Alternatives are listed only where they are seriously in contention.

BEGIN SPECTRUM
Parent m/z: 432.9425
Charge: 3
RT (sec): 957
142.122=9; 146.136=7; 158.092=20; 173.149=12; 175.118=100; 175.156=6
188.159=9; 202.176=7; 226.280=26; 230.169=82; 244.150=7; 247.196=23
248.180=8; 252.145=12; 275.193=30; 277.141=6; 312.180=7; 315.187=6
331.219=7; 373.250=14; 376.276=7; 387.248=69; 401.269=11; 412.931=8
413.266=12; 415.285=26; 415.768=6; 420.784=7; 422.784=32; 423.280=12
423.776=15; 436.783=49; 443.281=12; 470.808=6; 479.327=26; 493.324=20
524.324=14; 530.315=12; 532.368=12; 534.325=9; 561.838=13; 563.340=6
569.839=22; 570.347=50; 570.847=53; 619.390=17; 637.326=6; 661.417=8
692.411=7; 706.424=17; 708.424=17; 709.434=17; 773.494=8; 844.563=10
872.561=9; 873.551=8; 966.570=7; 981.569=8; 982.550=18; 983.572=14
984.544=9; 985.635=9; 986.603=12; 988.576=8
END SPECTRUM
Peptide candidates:
1) [TMT6plex]-K[TMT6plex]GEVIHR (prob. 75%)
Annotated peaks: y1 = 175.118 | intact tag = 230.169 | b3++ = 387.248 | b4++ = 436.783 | y1-NH3 = 158.092 | b5++ = 493.324 | y4 = 524.324 | a4 = 844.563 | b4 = 872.561 | b5 = 985.635 | b3 = 773.494 | y2 = 312.180

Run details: The sample is from Homo sapiens. Cell pellets lysed in SDT buffer, FASP trypsin digestion, TMT 6-plex labelling, high-pH reverse-phase fractionation, nanoLC C18 separation, Orbitrap data-dependent top10 HCD acquisition in positive mode. Recorded for this sample: strain: SaOS-2; material: osteosarcoma cells; tmt mix: MST4 overexpression and empty vector control, three replicates each. Enzyme used for proteolysis: trypsin. How were the spectra acquired? On Orbitrap Fusion, using HCD.